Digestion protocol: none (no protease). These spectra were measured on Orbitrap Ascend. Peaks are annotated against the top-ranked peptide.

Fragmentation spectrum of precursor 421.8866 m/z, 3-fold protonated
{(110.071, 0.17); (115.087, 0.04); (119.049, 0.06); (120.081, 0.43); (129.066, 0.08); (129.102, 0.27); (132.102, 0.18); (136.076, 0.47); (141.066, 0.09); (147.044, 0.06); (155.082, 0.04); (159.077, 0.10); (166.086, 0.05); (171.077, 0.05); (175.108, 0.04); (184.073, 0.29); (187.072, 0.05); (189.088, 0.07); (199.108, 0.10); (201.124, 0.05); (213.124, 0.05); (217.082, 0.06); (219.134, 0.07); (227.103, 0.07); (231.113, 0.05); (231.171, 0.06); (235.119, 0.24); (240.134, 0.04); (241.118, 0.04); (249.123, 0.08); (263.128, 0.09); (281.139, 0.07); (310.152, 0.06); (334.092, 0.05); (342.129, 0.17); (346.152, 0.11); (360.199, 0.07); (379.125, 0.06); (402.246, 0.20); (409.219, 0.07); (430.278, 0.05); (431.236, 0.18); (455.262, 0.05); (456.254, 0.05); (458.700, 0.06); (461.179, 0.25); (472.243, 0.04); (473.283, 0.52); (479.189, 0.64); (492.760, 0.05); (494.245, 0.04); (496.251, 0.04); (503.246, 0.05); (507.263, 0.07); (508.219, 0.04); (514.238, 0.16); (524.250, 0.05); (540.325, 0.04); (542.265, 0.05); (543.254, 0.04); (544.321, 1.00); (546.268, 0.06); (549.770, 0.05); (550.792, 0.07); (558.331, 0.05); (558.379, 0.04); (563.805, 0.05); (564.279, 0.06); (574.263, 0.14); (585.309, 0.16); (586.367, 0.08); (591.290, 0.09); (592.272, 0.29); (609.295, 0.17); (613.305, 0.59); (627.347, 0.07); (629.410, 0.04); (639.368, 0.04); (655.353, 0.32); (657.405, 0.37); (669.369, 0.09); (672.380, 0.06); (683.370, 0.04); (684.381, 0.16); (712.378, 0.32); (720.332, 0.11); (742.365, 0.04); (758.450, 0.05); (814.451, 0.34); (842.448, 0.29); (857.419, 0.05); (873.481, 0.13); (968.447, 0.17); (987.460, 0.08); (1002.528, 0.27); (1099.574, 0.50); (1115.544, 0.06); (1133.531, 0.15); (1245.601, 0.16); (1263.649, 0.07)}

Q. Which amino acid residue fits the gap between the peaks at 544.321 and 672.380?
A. The gap comes to 128.059. The residue that fits is glutamine (Q), residue mass 128.059.

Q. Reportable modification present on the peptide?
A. No reportable modification.

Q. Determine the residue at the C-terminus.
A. Leucine or isoleucine, i.e. L/I.

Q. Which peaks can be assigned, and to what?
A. [(110.071, "H immonium"), (132.102, "y1"), (235.119, "b2"), (342.129, "internal PED"), (346.152, "b3-18"), (402.246, "y3"), (456.254, "y4-17"), (461.179, "b4-18"), (473.283, "y4"), (479.189, "b4"), (544.321, "y5"), (564.279, "a5"), (574.263, "b5-18"), (592.272, "b5"), (655.353, "y6-17"), (672.380, "y6"), (720.332, "b6"), (1263.649, "precursor")]

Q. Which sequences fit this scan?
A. HPEDLQAANRL
Confidence: 99%